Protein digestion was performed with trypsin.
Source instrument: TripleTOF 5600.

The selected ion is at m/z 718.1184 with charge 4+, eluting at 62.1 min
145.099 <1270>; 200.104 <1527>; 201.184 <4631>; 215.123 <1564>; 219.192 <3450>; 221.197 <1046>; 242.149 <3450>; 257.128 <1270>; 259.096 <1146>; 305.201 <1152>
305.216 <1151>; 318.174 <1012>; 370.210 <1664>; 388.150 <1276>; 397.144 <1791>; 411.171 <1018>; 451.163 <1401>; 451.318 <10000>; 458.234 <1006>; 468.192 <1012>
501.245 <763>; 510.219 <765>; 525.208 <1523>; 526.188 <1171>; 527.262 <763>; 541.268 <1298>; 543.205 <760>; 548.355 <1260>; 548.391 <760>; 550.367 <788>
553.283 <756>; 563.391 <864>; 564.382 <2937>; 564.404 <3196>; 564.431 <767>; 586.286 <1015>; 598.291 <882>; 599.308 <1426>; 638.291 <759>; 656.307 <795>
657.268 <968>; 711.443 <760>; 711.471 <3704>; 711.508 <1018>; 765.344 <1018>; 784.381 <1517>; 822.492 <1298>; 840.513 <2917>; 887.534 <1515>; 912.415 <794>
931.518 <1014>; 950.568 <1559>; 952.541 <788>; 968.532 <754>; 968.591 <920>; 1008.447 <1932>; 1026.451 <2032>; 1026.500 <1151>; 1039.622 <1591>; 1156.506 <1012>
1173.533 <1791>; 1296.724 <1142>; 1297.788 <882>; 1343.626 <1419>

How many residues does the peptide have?
Peptide length = 26 residues.

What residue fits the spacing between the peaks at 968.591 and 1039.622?
The residue matching the gap of 71.031 is alanine (A), residue mass 71.037.

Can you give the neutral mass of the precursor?
It comes to 2868.444 Da, via (m/z − 1.00728) × 4.

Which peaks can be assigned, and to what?
| m/z | ion |
|---|---|
| 451.318 | y1 +K(itraq8) |
| 564.404 | y2 +L |
| 711.471 | y3 +F |
| 840.513 | y4 +E |
| 968.591 | y5 +Q |
| 1039.622 | y6 +A |
| 1296.724 | y9 +GSL |
| 242.149 | b2 +LQ |
| 370.210 | b3 +Q |
| 541.268 | b6 +GGG |
| 598.291 | b7 +G |
| 912.415 | b10 +GEQ |
| 1026.451 | b12 +GG |
| 1173.533 | b13 +F |
| 1343.626 | b15 +LG |
| 822.492 | y4-18 |
| 950.568 | y5-18 |
| 638.291 | b8-17 |
| 1008.447 | b12-18 |
| 1156.506 | b13-17 |
| 200.104 | int(AQ) |

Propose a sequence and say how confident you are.
LQQGGGGGEQGGFLGMVGSLAQEFLK(itraq8) (99%)

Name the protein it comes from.
Peptidase C14 caspase domain-containing protein (Ahy_B01g056446, A0A445AYU9), residues 278 to 303.

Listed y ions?
y1, y2, y3, y4, y5, y6 and y9.

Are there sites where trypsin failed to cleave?
No.